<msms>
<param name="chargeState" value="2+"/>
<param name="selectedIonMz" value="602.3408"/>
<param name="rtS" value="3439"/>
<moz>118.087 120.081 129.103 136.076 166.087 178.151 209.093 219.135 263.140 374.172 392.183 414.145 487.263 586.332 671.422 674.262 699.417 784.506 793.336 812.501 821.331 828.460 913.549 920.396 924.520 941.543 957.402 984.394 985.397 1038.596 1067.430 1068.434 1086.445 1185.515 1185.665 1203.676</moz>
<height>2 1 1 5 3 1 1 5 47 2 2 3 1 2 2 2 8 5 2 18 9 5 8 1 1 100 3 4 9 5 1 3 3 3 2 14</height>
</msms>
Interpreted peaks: 166.087: y1 +F, 263.140: y2 +P, 392.183: y3 +E, 487.263: b4, 586.332: b5 +V, 699.417: b6 +L, 812.501: b7 +L, 941.543: b8 +E, 1038.596: b9 +P, 374.172: y3-H2O, 924.520: b8-NH3, 671.422: a6, 784.506: a7, 913.549: a8, 1203.676: precursor, 120.081: imm(F)
Leading candidate: KRSDVLLEPF - 99%
PTMs: none
Calculated monoisotopic mass: 1202.6659 Da
Mass error: +0.9 ppm
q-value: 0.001
Species: Homo sapiens
Observed mass: 1202.667 Da
Stretches of unproven order: K1-D4

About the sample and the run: Organism of origin: Homo sapiens. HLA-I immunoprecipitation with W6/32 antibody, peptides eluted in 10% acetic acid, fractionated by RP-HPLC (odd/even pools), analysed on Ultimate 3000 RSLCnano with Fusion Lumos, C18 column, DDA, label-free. Sample preparation did not include digestion with a protease.